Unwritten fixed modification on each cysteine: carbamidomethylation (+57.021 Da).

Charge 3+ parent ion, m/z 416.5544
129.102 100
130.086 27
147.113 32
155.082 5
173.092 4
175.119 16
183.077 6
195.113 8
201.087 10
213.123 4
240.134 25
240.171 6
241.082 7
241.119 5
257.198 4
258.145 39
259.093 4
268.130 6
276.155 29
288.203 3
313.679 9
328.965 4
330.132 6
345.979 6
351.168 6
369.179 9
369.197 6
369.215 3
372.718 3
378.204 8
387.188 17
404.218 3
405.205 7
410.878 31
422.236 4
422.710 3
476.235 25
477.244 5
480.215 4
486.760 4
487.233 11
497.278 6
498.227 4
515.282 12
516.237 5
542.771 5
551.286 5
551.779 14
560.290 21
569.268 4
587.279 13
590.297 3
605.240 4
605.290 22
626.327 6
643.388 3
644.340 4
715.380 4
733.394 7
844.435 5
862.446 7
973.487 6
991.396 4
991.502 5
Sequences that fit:
  KKEEKEAEEK (99%)
Molecular formula: C52H90N14O21; Theoretical neutral mass: 1246.6405 Da; Explained intensity: 65%; Measured neutral mass: 1246.641 Da
Peak labels: {"147.113": "y1", "276.155": "y2", "405.205": "y3", "476.235": "y4", "560.290": "y9++", "257.198": "b2", "129.102": "b2++", "515.282": "b4", "258.145": "b4++", "643.388": "b5", "422.236": "b7++", "486.760": "b8++", "130.086": "y1-NH3", "387.188": "y3-H2O", "422.710": "y7-H2O++", "487.233": "y8-H2O++", "240.171": "b2-NH3", "369.215": "b3-NH3", "497.278": "b4-H2O", "313.679": "b5-NH3++", "378.204": "b6-NH3++", "542.771": "b9-NH3++", "410.878": "precursor-NH3+++", "173.092": "internal EA-CO", "183.077": "internal EA-H2O", "201.087": "internal EA", "241.082": "internal EE-H2O", "259.093": "internal EE", "330.132": "internal EAE"}

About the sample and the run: Sample: Homo sapiens. Experimental condition: clinical group: histologically normal; time: adult; material: frontal cortex; extract: basic reversed-phase peptide fractionation; method: basic reversed-phase fractionation, LTQ Orbitrap Elite; fraction: 19. Digest: trypsin. The data were collected using HCD fragmentation.